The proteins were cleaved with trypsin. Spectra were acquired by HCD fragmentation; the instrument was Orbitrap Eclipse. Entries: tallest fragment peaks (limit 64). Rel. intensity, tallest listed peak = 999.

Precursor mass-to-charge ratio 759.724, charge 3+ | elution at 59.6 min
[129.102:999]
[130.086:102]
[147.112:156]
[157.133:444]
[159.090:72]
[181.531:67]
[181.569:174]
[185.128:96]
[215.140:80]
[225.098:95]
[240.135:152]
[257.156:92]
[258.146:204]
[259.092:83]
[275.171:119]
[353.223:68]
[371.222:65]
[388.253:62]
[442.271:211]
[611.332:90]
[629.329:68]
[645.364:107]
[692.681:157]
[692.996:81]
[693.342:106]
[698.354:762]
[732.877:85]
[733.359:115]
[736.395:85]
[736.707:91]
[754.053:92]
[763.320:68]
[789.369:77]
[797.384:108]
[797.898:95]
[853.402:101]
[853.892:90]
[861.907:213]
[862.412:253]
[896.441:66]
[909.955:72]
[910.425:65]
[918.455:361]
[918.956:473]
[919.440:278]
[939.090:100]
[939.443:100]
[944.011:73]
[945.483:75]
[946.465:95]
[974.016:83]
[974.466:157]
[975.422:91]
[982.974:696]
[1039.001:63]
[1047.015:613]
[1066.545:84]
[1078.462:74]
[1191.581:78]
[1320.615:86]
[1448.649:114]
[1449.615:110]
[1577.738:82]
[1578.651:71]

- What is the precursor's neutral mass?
  First m/z − 1.00728, then × 3: 2276.150 Da.

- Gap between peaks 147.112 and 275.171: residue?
  That is a gap of 128.059, so it matches glutamine (Q) (residue mass 128.059).

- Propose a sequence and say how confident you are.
  AIKELEEWYARQDEQLQK (99%)

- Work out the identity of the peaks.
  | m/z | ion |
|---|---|
| 129.102 | y1-H2O |
| 982.974 | y15^2+ |
| 1047.015 | y16^2+ |
| 918.956 | y14^2+ M+1 |
| 157.133 | a2 |
| 918.455 | y14^2+ |
| 862.412 | y13^2+ M+1 |
| 861.907 | y13^2+ |
| 442.271 | b4 |
| 258.146 | y2-NH3 |
| 974.466 | y15-NH3^2+ |
| 147.112 | y1 |
| 275.171 | y2 |
| 797.384 | y12^2+ |
| 645.364 | y5 |
| 130.086 | y1-NH3 |
| 853.402 | y13-NH3^2+ |
| 185.128 | b2 |
| 754.053 | prec-NH3^3+ |
| 732.877 | y11^2+ |
| 159.090 | immonium W |
| 371.222 | y3-NH3 |
| 388.253 | y3 |